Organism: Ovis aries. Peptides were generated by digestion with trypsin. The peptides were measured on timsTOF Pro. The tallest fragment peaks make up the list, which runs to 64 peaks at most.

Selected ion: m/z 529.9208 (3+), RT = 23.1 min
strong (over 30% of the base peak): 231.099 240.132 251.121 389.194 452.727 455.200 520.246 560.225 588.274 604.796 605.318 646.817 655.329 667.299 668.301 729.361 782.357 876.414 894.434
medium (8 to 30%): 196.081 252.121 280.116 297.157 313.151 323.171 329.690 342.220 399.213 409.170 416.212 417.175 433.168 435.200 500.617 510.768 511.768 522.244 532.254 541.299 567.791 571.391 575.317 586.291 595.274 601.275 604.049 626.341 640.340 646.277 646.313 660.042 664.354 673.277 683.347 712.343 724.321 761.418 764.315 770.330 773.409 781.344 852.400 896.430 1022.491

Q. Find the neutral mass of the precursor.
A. 1586.741 Da. Working: subtract the proton mass 1.00728 from the m/z, then multiply by 3.

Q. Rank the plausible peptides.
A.
* MFTGEKINFTEDR [firm, 99%]

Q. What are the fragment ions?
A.
mz,ion
520.246,y4+
667.299,y5+ +F
781.344,y6+ +N
894.434,y7+ +I
511.768,y8++ +K
604.796,y10++ +GE
655.329,y11++ +T
764.315,y6-NH3+
876.414,y7-H2O+
646.313,y11-H2O++
646.817,y11-NH3++
251.121,a2+
416.212,TGEK internal

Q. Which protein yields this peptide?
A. Glucose-6-phosphate isomerase (GPI, A0AC11BKA2), residues 92 to 104 (other genes whose proteins hold it: 1).

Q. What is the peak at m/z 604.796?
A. For m/z 604.796, the assignment is y10++: the last 10 residues (GEKINFTEDR), charge 2+.

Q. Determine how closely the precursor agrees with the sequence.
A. The calculated m/z comes out at 529.9206, for an error of +0.4 ppm.